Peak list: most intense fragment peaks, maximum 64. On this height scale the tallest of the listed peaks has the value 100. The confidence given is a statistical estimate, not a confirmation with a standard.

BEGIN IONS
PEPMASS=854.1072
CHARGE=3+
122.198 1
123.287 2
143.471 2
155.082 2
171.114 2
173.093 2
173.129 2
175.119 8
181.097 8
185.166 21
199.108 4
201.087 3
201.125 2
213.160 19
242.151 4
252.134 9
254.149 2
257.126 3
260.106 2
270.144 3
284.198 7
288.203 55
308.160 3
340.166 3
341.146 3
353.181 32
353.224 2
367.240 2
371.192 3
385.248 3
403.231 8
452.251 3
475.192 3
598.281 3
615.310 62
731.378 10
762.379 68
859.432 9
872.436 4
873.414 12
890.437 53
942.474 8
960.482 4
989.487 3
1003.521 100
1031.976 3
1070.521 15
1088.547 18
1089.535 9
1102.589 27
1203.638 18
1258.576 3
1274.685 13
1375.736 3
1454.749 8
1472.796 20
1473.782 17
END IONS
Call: VLATSMQQTQPTATVLQFPDDIR (confidence 99%)
Modified residues: none; Theoretical neutral mass: 2559.3003 Da; Mass error: -0.2 ppm; Explained intensity: 83%; Observed mass: 2559.300 Da
Ion assignments: int AT-H2O 155.082 | int PT-CO 171.114 | int AT 173.093 | int TV-CO 173.129 | y1 175.119 | int PT-H2O 181.097 | a2 185.166 | int PT 199.108 | int TV 201.125 | b2 213.160 | int LQ 242.151 | int PTA-H2O 252.134 | int QQ 257.126 | int MQ 260.106 | int PTA 270.144 | b3 284.198 | y2 288.203 | y5²⁺ 308.160 | int PTAT 371.192 | b4 385.248 | y3 403.231 | y5-NH3 598.281 | y5 615.310 | b7 731.378 | y6 762.379 | b8 859.432 | y7-NH3 873.414 | y7 890.437 | b9-H2O 942.474 | b9 960.482 | y8 1003.521 | b10-H2O 1070.521 | b10 1088.547 | y9 1102.589 | y10 1203.638 | y11 1274.685 | y12 1375.736

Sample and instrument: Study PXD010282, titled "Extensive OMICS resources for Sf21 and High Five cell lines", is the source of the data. The study's record names Spodoptera frugiperda and Trichoplusia ni. The sample: strain: High Five; material: cells; extract: tryptic peptides, high pH reversed-phase prefractionated; method: MaxQuant Andromeda peak list, HCD FTMS. Digestion protease: trypsin. Note that fragments of known charge are reported as if singly charged.